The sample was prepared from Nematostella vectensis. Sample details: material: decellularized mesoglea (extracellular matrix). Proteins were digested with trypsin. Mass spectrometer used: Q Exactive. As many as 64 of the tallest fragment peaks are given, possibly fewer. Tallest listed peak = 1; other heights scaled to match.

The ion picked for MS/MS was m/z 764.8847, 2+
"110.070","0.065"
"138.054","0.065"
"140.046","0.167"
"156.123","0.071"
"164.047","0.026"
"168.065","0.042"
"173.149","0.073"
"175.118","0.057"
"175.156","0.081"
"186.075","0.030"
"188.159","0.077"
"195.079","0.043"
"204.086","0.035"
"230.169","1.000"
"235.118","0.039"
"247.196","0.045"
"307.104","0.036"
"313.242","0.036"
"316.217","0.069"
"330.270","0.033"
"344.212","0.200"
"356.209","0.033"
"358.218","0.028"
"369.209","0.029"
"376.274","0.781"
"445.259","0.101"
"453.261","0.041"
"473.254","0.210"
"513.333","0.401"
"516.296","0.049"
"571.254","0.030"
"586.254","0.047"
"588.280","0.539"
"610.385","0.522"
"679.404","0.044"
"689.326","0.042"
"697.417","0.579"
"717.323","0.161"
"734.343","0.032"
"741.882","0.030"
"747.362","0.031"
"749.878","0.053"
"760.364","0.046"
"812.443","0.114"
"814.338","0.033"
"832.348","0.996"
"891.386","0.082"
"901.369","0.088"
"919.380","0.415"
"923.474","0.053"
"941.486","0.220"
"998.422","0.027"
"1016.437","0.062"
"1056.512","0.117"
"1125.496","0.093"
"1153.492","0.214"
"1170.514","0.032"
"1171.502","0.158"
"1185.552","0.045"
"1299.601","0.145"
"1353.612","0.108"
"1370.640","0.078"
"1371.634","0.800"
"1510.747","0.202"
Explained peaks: 376.27 -> y1 | 513.33 -> y2 | 610.39 -> y3 | 697.42 -> y4 | 812.44 -> y5 | 941.49 -> y6 | 1056.51 -> y7 | 1185.55 -> y8 | 344.21 -> b1 | 473.25 -> b2 | 588.28 -> b3 | 717.32 -> b4 | 832.35 -> b5 | 919.38 -> b6 | 1016.44 -> b7 | 1153.49 -> b8 | 679.40 -> y4-H2O | 923.47 -> y6-H2O | 571.25 -> b3-NH3 | 814.34 -> b5-H2O | 901.37 -> b6-H2O | 998.42 -> b7-H2O | 316.22 -> a1 | 445.26 -> a2 | 689.33 -> a4 | 891.39 -> a6 | 1125.50 -> a8 | 235.12 -> PH internal | 110.07 -> imm H | 230.17 -> whole tag
First choice: (tmt)-NEDEDSPHK(tmt) (99%)
PTMs: a TMT 6/10/11-plex tag on the N-terminus and a TMT 6/10/11-plex tag on K9
Molecular formula: C58[13C]8H103N15[15N]2O24
Precursor error: -1.5 ppm
Backbone bonds with an ion: 8 of 8
Neutral mass: 1527.755 Da